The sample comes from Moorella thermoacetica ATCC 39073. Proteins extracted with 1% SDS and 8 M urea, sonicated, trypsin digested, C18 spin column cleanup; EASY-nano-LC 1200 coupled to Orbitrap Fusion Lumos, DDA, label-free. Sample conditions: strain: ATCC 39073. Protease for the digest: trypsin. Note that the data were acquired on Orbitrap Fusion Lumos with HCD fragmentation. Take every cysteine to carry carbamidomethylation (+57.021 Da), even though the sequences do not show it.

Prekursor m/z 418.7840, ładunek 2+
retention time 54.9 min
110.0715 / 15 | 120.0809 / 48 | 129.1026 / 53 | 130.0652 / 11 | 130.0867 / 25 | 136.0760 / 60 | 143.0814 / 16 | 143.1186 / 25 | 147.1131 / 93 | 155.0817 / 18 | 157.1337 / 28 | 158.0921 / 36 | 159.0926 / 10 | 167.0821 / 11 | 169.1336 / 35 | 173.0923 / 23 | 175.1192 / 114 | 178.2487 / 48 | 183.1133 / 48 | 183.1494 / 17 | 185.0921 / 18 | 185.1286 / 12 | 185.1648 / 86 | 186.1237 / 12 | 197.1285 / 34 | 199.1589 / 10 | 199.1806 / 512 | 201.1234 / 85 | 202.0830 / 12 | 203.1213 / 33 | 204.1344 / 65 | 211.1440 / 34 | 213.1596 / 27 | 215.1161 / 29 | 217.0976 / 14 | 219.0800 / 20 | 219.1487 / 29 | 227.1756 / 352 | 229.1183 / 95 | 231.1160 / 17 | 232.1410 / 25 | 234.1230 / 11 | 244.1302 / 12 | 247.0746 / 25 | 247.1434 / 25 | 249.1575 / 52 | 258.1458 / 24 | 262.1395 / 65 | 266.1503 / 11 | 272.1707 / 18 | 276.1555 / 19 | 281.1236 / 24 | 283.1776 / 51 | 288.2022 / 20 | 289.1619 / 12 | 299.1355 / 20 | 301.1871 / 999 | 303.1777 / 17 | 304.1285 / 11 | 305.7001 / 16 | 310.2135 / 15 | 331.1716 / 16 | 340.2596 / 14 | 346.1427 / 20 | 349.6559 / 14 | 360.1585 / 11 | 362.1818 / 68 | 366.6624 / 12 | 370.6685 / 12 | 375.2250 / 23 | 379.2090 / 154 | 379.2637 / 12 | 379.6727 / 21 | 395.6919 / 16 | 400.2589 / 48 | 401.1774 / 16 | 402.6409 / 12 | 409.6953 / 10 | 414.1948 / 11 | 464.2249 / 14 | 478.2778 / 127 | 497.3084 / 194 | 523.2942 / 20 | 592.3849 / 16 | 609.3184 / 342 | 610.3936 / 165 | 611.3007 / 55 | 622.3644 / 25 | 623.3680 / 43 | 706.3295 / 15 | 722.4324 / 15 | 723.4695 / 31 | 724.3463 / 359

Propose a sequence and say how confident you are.
LLLPVPGK
Conf.: 99%

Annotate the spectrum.
y1-H2O at 129.1026 | y1-NH3 at 130.0867 | y1 at 147.1131 | internal PG at 155.0817 | internal PV-CO at 169.1336 | internal LP-CO at 183.1494 | y2-H2O at 186.1237 | internal PV at 197.1285 | a2 at 199.1806 | y2 at 204.1344 | internal LP at 211.1440 | b2 at 227.1756 | y5++ at 249.1575 | y3-H2O at 283.1776 | y3 at 301.1871 | y6++ at 305.7001 | internal LPV at 310.2135 | b3 at 340.2596 | y4 at 400.2589 | y5 at 497.3084 | y6 at 610.3936 | y7 at 723.4695
Likely also present: IDMVFGR [z=2] - y1 at 175.1192 | b2 at 229.1183 | y2 at 232.1410 | b3 at 360.1585 | y3 at 379.2090 | y4 at 478.2778 | y5 at 609.3184 | y6 at 724.3463